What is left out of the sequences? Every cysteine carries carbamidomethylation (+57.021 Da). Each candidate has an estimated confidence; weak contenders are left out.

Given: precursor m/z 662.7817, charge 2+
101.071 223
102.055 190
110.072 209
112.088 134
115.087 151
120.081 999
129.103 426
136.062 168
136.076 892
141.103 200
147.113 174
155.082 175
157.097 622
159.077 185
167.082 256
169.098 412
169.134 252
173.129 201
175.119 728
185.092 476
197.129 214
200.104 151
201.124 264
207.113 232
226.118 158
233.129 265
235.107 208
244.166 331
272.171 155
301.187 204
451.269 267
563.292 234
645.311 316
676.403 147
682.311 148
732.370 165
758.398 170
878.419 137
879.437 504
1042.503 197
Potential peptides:
1) SPYFS[+79.9663]PDLYR (very strong)
Calculated mass: 1323.5537 Da | Error: -3.6 ppm | Matched intensity: 48% | Observed mass: 1323.549 Da | Order not shown by the fragments: S1-P2, Y3-D7, L8-Y9
What each peak is:
  175.119 y1+ +R
  451.269 y3+ +LY
  185.092 b2+ +SP
  645.311 y5-H2O+
  732.370 y6-H3PO4+
  879.437 y7-H3PO4+
  1042.503 y8-H3PO4+
  167.082 b2-H2O+
  157.097 a2+
  112.088 imm R-NH3
  120.081 imm F
  136.076 imm Y

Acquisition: Sample organism: Neurospora crassa. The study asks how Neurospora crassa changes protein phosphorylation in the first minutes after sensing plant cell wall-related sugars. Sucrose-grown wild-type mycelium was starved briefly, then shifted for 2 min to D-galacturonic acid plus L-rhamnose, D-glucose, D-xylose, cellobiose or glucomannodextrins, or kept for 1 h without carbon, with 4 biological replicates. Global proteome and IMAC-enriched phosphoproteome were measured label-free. The sample: strain: FGSC 2489; genotype: wild type; medium: Vogel's salts, pre-grown on 2% sucrose; treatment: cellobiose; dose: 0.5%; time: 2 minute; extract: IMAC phosphopeptide enrichment. The data come from Q Exactive.